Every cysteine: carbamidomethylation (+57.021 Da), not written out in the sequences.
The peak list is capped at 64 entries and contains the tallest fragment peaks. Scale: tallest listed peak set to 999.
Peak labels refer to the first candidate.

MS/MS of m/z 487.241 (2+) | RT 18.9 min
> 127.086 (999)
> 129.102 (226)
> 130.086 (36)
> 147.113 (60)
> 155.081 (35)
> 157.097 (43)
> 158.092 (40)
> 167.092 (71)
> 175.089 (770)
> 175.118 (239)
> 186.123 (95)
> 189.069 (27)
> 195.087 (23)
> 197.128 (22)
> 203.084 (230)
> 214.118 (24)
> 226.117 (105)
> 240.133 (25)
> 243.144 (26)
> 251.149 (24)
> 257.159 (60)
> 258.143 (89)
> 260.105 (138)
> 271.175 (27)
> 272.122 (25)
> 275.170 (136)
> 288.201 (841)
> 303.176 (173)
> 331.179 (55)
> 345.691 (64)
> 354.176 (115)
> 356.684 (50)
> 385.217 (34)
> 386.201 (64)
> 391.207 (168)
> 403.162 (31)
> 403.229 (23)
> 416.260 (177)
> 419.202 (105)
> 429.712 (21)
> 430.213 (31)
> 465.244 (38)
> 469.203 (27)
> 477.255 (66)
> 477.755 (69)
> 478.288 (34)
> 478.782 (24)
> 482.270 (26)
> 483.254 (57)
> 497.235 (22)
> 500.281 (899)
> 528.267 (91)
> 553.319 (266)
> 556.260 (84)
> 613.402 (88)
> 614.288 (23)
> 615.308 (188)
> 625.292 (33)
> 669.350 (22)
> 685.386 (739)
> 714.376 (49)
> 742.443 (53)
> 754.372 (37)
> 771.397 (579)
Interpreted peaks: 129.10 = y1-H2O+ | 130.09 = y1-NH3+ | 147.11 = y1+ | 175.09 = a2+ | 203.08 = b2+ | 257.16 = y2-H2O+ | 258.14 = y2-NH3+ | 260.11 = b3+ | 272.12 = int(GVD) | 275.17 = y2+ | 354.18 = int(PQQ) | 385.22 = y3-H2O+ | 386.20 = y7++ | 403.16 = int(MGVD) | 403.23 = y3+ | 469.20 = int(DPQQ) | 482.27 = y4-H2O+ | 483.25 = y4-NH3+ | 500.28 = y4+ | 615.31 = y5+ | 714.38 = y6+ | 754.37 = y7-NH3+ | 771.40 = y7+
Likeliest peptide: AMGVDPQQK (firm)
Modifications: none
Monoisotopic mass: 972.4699 Da
Explained intensity: 43%
Bond coverage: 7 of 8
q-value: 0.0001
Protein: Myozenin-1 (Myoz1, Q9JK37)
Precursor neutral mass: 972.467 Da

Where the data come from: Sample origin: Mus musculus. Conditions of this sample: strain: C57BL/6J; material: quadriceps muscle; extract: multiplexed kinase inhibitor bead enrichment. Protein digestion was performed with trypsin. The instrument in this experiment was Q Exactive HF; ions were fragmented by HCD.